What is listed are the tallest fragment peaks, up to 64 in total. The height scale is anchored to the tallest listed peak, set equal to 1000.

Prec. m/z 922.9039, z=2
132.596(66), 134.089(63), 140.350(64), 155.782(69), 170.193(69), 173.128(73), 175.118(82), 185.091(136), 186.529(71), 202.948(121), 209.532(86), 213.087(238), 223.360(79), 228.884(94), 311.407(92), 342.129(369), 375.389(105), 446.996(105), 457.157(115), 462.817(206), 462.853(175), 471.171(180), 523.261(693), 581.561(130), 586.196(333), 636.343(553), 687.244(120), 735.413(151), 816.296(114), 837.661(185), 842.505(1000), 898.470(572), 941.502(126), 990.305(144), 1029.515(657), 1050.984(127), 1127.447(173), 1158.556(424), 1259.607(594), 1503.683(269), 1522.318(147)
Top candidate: DPEDETEMYVIYANR
Match confidence: 99%
Calculated monoisotopic mass: 1843.7934 Da | Matched intensity: 61% | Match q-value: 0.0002 | Precursor neutral mass: 1843.793 Da
Matched peaks: 523.261 [y4]; 1029.515 [y8]; 1259.607 [y10]; 898.470 [y7]; 636.343 [y5]; 1158.556 [y9]; 342.129 [b3]; 586.196 [b5]; 1503.683 [y12]; 213.087 [b2]; 471.171 [internal PEDE]; 735.413 [y6]; 185.091 [a2]; 687.244 [b6]; 457.157 [b4]; 816.296 [b7]; 175.118 [y1]

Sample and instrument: The biological source of the sample is Arabidopsis thaliana. The sample: strain: Col-0; extract: anti-YFP co-immunoprecipitate. Protein cleavage by trypsin. Run on Q Exactive. Where isotope peaks gave a fragment's charge, it was converted to its singly charged m/z.